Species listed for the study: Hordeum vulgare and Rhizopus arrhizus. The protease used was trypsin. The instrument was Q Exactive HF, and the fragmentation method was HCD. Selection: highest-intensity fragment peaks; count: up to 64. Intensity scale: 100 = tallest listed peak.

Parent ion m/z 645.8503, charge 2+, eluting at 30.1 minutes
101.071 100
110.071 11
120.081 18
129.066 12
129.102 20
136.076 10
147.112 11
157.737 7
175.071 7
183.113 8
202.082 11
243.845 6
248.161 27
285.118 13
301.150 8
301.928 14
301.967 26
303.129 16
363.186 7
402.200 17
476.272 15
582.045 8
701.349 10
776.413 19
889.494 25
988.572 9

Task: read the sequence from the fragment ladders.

A precursor at m/z 645.8503 with charge 2+ means a neutral mass of 1289.686 Da.

y ions read from the C-terminal end; the starting point is water plus a proton (19.018):
y1 147.112: +128.094 = K
y2 248.161: +101.049 = T
y3 363.186: +115.025 = D
y4 476.272: +113.086 = L/I
y? 776.413: +300.141 = possibly H + Y, or N + W
y? 889.494: +113.081 = L/I
y? 988.572: +99.078 = V
Intact peptide (MH+) less the final y ion: 302.12 = a gap (residues unknown)

b-ion series, N-terminus onward, starting at 1.007 (a proton):
b2 175.071: +174.064 = possibly A + C, or S + S
b3 303.129: +128.058 = Q
b4 402.200: +99.071 = V

From these steps alone: {174.064}QVL{300.141}LDTK. L stands for leucine or isoleucine, which have the same mass.

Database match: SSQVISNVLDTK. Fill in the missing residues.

SS accounts for the 174.064 gap (calc. 174.064).
SNV accounts for the 300.141 gap (calc. 300.143).
Whole peptide: calculated 1289.683 Da, measured 1289.686.

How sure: 0.99
Marked peaks:
  101.07 Imm-Q
  129.10 y1-H2O
  147.11 y1
  175.07 b2
  248.16 y2
  285.12 b3-H2O
  301.15 int. SNV
  303.13 b3
  363.19 y3
  402.20 b4
  476.27 y4
  776.41 y7
  889.49 y8
  988.57 y9